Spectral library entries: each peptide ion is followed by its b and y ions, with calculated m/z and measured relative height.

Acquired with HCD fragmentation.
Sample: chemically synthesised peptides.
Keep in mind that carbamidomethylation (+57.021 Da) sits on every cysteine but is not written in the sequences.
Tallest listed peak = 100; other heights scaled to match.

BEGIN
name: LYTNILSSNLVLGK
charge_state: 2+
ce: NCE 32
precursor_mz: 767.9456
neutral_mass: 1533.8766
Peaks
(147.113 13) = y1
(204.134 36) = y2
(277.155 39) = b2
(317.218 47) = y3
(378.202 12) = b3
(416.287 22) = y4
(492.245 20) = b4
(529.371 6) = y5
(605.329 19) = b5
(643.414 6) = y6
(718.413 3) = b6
(730.446 20) = y7
(805.445 1) = b7
(817.478 71) = y8
(930.562 100) = y9
(1043.646 18) = y10
(1119.604 2) = b10
(1157.689 17) = y11
(1258.737 25) = y12
END

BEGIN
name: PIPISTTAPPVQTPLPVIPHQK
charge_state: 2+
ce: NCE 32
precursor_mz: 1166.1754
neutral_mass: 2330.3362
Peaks
(211.144 37) = b2
(275.171 9) = y2
(308.197 16) = b3
(412.230 10) = y3
(421.281 15) = b4
(508.313 6) = b5
(509.283 86) = y4
(609.361 3) = b6
(622.367 9) = y5
(710.408 5) = b7
(727.430 3) = y13^2+
(775.956 60) = y14^2+
(781.445 15) = b8
(818.488 24) = y7
(878.498 2) = b9
(912.523 1) = y17^2+
(931.572 2) = y8
(1028.625 19) = y9
(1061.107 8) = y20^2+
(1129.673 11) = y10
(1257.731 4) = y11
(1303.726 3) = b13
(1356.800 3) = y12
(1453.853 12) = y13
(1550.905 100) = y14
(1621.942 12) = y15
(1722.990 5) = y16
(1911.070 4) = y18
END

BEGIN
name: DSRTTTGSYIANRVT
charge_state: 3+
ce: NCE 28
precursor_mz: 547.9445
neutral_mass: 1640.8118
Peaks
(120.066 6) = y1
(280.661 2) = y5^2+
(337.203 9) = y6^2+
(375.235 2) = y3
(403.686 5) = b8^2+
(418.735 2) = y7^2+
(485.217 6) = b9^2+
(489.278 26) = y4
(541.759 2) = b10^2+
(560.315 100) = y5
(662.310 3) = b6
(673.399 34) = y6
(712.350 9) = b13^2+
(719.332 7) = b7
(761.884 7) = b14^2+
(806.364 26) = b8
(836.462 6) = y7
(969.427 44) = b9
(1082.511 2) = b10
END

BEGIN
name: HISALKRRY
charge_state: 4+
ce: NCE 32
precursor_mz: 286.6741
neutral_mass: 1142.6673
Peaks
(182.081 4) = y1
(247.645 7) = y3^2+
(251.150 100) = b2
(311.693 65) = y4^2+
(338.182 51) = y2
(368.235 76) = y5^2+
(403.753 23) = y6^2+
(409.219 8) = b4
(447.269 18) = y7^2+
END

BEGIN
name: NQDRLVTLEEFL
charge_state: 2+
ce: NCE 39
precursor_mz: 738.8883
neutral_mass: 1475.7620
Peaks
(132.102 38) = y1
(243.109 29) = b2
(279.170 95) = y2
(414.222 17) = b7^2+
(514.237 48) = b4
(627.321 31) = b5
(726.389 62) = b6
(827.437 81) = b7
(940.521 55) = b8
(1069.564 100) = b9
(1198.606 78) = b10
END

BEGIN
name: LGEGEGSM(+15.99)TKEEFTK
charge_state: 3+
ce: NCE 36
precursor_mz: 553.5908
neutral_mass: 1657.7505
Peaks
(147.113 81) = y1
(171.113 100) = b2
(248.160 94) = y2
(300.155 12) = b3
(357.177 2) = b4
(391.208 3) = y6^2+
(395.229 51) = y3
(441.732 5) = y7^2+
(515.250 16) = y8^2+
(524.271 37) = y4
(558.766 22) = y9^2+
(587.276 78) = y10^2+
(651.798 14) = y11^2+
(653.314 53) = y5
(680.308 75) = y12^2+
(744.830 15) = y13^2+
(773.341 57) = y14^2+
(781.409 32) = y6
(882.457 50) = y7
(1029.492 12) = y8
(1116.524 10) = y9
(1173.546 24) = y10
(1302.588 2) = y11
(1359.610 7) = y12
END

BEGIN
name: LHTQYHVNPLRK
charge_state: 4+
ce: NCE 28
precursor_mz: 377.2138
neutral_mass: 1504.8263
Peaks
(147.113 7) = y1
(251.150 72) = b2
(257.179 44) = y4^2+
(288.512 8) = y7^3+
(303.214 44) = y2
(314.200 11) = y5^2+
(342.866 4) = y8^3+
(352.198 4) = b3
(363.735 20) = y6^2+
(390.693 26) = b6^2+
(401.880 4) = b10^3+
(416.298 25) = y3
(419.235 26) = y10^3+
(432.264 44) = y7^2+
(440.227 6) = b7^2+
(453.914 8) = b11^3+
(464.921 85) = y11^3+
(480.257 8) = b4
(497.249 37) = b8^2+
(513.351 100) = y4
(513.796 57) = y8^2+
(577.825 16) = y9^2+
(602.317 3) = b10^2+
(627.394 67) = y5
(643.320 7) = b5
(726.462 38) = y6
(780.379 4) = b6
(863.521 7) = y7
END

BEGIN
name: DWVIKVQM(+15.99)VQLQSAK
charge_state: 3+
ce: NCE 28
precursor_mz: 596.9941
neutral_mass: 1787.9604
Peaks
(147.113 9) = y1
(218.150 2) = y2
(302.114 54) = b2
(305.182 6) = y3
(401.182 8) = b3
(433.241 4) = y4
(508.765 1) = b8^2+
(524.776 1) = y9^2+
(546.325 8) = y5
(638.358 25) = y11^2+
(674.383 9) = y6
(694.900 62) = y12^2+
(744.434 100) = y13^2+
(773.452 7) = y7
(837.474 3) = y14^2+
(869.488 2) = b7
(920.487 3) = y8
(1016.523 3) = b8
(1048.546 6) = y9
(1147.614 7) = y10
END

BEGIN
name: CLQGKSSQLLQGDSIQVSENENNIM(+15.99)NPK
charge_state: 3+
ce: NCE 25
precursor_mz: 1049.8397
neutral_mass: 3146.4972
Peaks
(147.113 2) = y1
(244.166 37) = y2
(274.122 9) = b2
(358.208 28) = y3
(402.181 16) = b3
(445.213 2) = b8^2+
(459.202 4) = b4
(501.755 7) = b9^2+
(505.244 27) = y4
(545.253 2) = y9^2+
(558.298 6) = b10^2+
(587.297 7) = b5
(618.328 9) = y5
(622.327 10) = b11^2+
(650.838 6) = b12^2+
(653.291 2) = y11^2+
(674.329 4) = b6
(702.825 8) = y12^2+
(708.351 14) = b13^2+
(732.371 10) = y6
(751.867 28) = b14^2+
(761.361 4) = b7
(766.854 17) = y13^2+
(808.409 15) = b15^2+
(823.396 5) = y14^2+
(846.414 25) = y7
(866.912 2) = y15^2+
(872.438 29) = b16^2+
(889.420 15) = b8
(921.973 43) = b17^2+
(952.936 9) = y17^2+
(965.489 7) = b18^2+
(975.456 16) = y8
(1002.504 31) = b9
(1016.966 9) = y18^2+
(1030.010 5) = b19^2+
(1073.508 7) = y19^2+
(1087.031 2) = b20^2+
(1089.499 32) = y9
(1115.588 34) = b10
(1130.050 2) = y20^2+
(1151.553 7) = b21^2+
(1208.574 1) = b22^2+
(1218.542 22) = y10
(1243.646 28) = b11
(1265.596 2) = b23^2+
(1300.668 5) = b12
(1305.574 100) = y11
(1322.138 6) = b24^2+
(1373.669 5) = y25^2+
(1395.655 2) = b25^2+
(1404.642 38) = y12
(1415.695 9) = b13
(1437.698 2) = y26^2+
(1452.677 5) = b26^2+
(1502.727 5) = b14
(1532.701 28) = y13
(1615.811 12) = b15
(1645.785 2) = y14
(1732.817 4) = y15
(1743.869 2) = b16
(1842.938 4) = b17
(1904.865 2) = y17
END

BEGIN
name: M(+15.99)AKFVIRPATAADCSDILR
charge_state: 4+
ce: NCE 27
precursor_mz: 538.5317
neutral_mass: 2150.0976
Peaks
(175.119 11) = y1
(219.080 2) = b2
(258.661 2) = y4^2+
(288.203 20) = y2
(302.177 4) = y5^2+
(347.175 2) = b3
(382.192 14) = y6^2+
(401.287 26) = y3
(425.241 5) = b12^3+
(431.752 4) = b7^2+
(439.705 4) = y7^2+
(463.583 5) = b13^3+
(510.743 4) = y9^2+
(515.797 5) = b9^2+
(516.314 54) = y4
(520.272 10) = y14^3+
(566.321 24) = b10^2+
(593.312 7) = b5
(601.839 95) = b11^2+
(603.346 83) = y5
(637.358 79) = b12^2+
(694.871 100) = b13^2+
(763.377 27) = y6
(774.887 12) = b14^2+
(818.403 4) = b15^2+
(829.438 2) = y15^2+
(875.916 13) = b16^2+
(878.404 17) = y7
(932.458 2) = b17^2+
END

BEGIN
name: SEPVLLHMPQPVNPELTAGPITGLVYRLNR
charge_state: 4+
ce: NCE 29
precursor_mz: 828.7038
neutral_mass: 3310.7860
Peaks
(175.119 6) = y1
(217.082 13) = b2
(314.135 4) = b3
(413.203 3) = b4
(526.287 6) = b5
(566.795 6) = b10^2+
(615.321 10) = b11^2+
(624.023 21) = y17^3+
(651.388 13) = y11^2+
(662.037 3) = y18^3+
(664.855 4) = b12^2+
(679.899 34) = y12^2+
(715.417 27) = y13^2+
(721.877 6) = b13^2+
(727.411 7) = y20^3+
(765.941 45) = y14^2+
(770.403 3) = b14^2+
(776.430 9) = b7
(822.483 46) = y15^2+
(887.005 16) = y16^2+
(907.471 19) = b8
(935.531 100) = y17^2+
(977.509 3) = b18^2+
(992.552 64) = y18^2+
(1004.523 6) = b9
(1032.578 10) = y28^3+
(1042.087 3) = y19^2+
(1090.613 13) = y20^2+
(1091.632 9) = y9
(1132.582 30) = b10
(1203.169 6) = y22^2+
(1328.703 9) = b12
(1442.746 10) = b13
END

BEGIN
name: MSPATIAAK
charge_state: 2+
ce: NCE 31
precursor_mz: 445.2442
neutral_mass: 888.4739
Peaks
(147.113 14) = y1
(218.150 8) = y2
(219.080 23) = b2
(289.187 14) = y3
(336.208 100) = y7^2+
(379.724 5) = y8^2+
(402.271 9) = y4
(503.319 33) = y5
(574.356 42) = y6
(671.409 72) = y7
(758.441 21) = y8
END